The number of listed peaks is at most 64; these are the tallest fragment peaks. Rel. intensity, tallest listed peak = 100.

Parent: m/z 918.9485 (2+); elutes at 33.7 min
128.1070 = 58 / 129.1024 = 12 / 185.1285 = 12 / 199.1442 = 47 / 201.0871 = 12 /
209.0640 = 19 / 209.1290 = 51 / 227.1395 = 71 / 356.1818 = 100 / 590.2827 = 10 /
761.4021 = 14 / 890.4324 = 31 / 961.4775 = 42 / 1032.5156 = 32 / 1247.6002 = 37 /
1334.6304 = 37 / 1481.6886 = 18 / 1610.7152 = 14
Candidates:
1. [Acetyl]-LAEFSSQAAEEEEKVK	0.85
Modified residues: acetylation on the N-terminus
Formula: C79H125N19O31
Precursor mass error: +1.9 ppm
Intensity explained: 95%
Backbone bonds with an ion: 8 of 15
Protein's organism: Homo sapiens
Neutral mass: 1835.882 Da
Order taken from the database: L1-A2, S6-Q7, E11-K16
Ions assigned: 761.40: y6, 890.43: y7, 961.48: y8, 1032.52: y9, 1247.60: y11, 1334.63: y12, 1481.69: y13, 1610.72: y14, 227.14: b2, 356.18: b3, 590.28: b5, 129.10: y1-H2O, 209.13: b2-H2O, 128.11: a1, 199.14: a2, 201.09: internal AE

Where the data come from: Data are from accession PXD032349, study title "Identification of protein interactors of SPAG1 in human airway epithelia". In terms of species, the sample is from Homo sapiens. For digestion, trypsin was used. These are HCD spectra acquired on Q Exactive HF.